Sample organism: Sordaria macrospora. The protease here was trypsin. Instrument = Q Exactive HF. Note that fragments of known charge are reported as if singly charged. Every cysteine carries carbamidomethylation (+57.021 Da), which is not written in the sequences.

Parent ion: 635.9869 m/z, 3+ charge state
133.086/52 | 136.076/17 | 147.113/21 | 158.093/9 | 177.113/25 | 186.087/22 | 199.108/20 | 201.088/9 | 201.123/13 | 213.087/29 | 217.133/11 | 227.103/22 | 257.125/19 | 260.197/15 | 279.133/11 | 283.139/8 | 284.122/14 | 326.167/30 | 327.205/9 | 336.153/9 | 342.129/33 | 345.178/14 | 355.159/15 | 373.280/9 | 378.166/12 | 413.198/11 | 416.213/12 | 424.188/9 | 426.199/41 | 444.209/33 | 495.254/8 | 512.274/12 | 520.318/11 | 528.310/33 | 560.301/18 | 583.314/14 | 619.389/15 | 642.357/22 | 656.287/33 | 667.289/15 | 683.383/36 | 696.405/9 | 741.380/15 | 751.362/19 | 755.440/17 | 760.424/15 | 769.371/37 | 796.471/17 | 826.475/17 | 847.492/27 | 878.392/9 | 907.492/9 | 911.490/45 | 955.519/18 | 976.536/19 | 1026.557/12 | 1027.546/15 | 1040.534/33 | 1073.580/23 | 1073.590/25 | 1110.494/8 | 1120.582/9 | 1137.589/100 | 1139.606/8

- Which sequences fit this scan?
  1. SN(deam)GLAPDLPEDLYM(ox)LIK, probability 0.95

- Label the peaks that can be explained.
  y1 = 147.113, y2 = 260.197, y3 = 373.280, y4 = 520.318, y5 = 683.383, y6 = 796.471, y7 = 911.490, y8 = 1040.534, y9 = 1137.589, b5 = 444.209, b7 = 656.287, b8 = 769.371, b11 = 1110.494, y7-CH4SO = 847.492, y8-CH4SO = 976.536, y9-CH4SO = 1073.590, b4-H2O = 355.159, b5-H2O = 426.199, b8-H2O = 751.362, a5 = 416.213, a8 = 741.380, int APD = 284.122, int PED = 342.129, int LYM(ox) = 424.188, int PDLPED = 667.289, immonium Y = 136.076

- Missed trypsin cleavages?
  There are none.

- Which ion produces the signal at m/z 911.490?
  m/z 911.490, ion y7, the last 7 residues (DLYMLIK), charge 1+.

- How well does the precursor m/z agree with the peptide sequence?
  Calculated m/z 635.9887 implies an error of -2.8 ppm.

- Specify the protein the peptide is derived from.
  Small ribosomal subunit protein uS15 N-terminal domain-containing protein (SMACR_00420, A0A8S8ZUF8), residues 77 to 93.